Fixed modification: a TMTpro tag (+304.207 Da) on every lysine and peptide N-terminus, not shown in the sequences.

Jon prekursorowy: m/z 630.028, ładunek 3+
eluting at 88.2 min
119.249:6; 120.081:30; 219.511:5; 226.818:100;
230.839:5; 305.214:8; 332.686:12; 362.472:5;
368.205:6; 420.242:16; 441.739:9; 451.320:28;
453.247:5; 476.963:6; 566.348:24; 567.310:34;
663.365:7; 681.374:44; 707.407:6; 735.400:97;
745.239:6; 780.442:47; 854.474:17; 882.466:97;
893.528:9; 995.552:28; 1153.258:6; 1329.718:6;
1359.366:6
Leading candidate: DFPAFIIVDDK
Confidence: weak
Not ruled out: DFPAFILVDDK (weak)
The I/L forms fit the peaks equally well.
Neutral mass: 1887.062 Da
Fragment matches (first sequence): 451.32 -> y1 | 566.35 -> y2 | 681.37 -> y3 | 780.44 -> y4 | 893.53 -> y5 | 420.24 -> b1 | 567.31 -> b2 | 735.40 -> b4 | 882.47 -> b5 | 995.55 -> b6 | 663.37 -> y3-H2O | 707.41 -> a4 | 854.47 -> a5 | 120.08 -> immonium F | 305.21 -> cleaved tag

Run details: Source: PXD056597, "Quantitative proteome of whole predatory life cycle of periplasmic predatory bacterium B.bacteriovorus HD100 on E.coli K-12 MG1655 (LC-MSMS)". This sample is of Bdellovibrio bacteriovorus HD100 origin. Sample conditions: strain: HD100 and K-12 MG1655; material: cell pellet; genotype: wild type; medium: Ca/HEPES buffer. Peptides were produced with trypsin as the protease. Source instrument: Orbitrap Fusion Lumos.